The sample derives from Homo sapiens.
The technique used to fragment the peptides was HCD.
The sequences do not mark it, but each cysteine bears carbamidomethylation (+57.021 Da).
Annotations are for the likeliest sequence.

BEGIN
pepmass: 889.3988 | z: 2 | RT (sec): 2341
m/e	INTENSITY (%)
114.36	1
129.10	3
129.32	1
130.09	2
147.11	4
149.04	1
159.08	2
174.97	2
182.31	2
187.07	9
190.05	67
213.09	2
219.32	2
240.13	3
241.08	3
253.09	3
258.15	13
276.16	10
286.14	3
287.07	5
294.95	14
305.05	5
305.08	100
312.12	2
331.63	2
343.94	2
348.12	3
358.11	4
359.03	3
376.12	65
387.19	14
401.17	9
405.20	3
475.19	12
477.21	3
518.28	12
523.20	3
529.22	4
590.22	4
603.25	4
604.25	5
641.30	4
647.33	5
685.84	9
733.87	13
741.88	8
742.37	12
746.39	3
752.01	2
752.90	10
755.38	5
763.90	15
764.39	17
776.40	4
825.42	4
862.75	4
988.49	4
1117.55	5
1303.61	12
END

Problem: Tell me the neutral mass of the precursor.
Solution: 1776.783 Da [(m/z − 1.00728) × 2].

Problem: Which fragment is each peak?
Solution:
  147.11 y1
  276.16 y2
  405.20 y3
  518.28 y4
  647.33 y5
  746.39 y6
  988.49 y8
  1117.55 y9
  1303.61 y11
  190.05 b1
  305.08 b2
  376.12 b3
  475.19 b4
  590.22 b5
  129.10 y1-H2O
  130.09 y1-NH3
  258.15 y2-H2O
  387.19 y3-H2O
  241.08 b2-CH4SO
  287.07 b2-H2O
  312.12 b3-CH4SO
  358.11 b3-H2O
  348.12 a3
  159.08 internal DA-CO
  187.07 internal DA
  286.14 internal DAV
  401.17 internal DAVD

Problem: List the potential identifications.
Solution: [Acetyl]-M[Oxidation]DAVDAENQVELEEK
Confidence in the match: 99%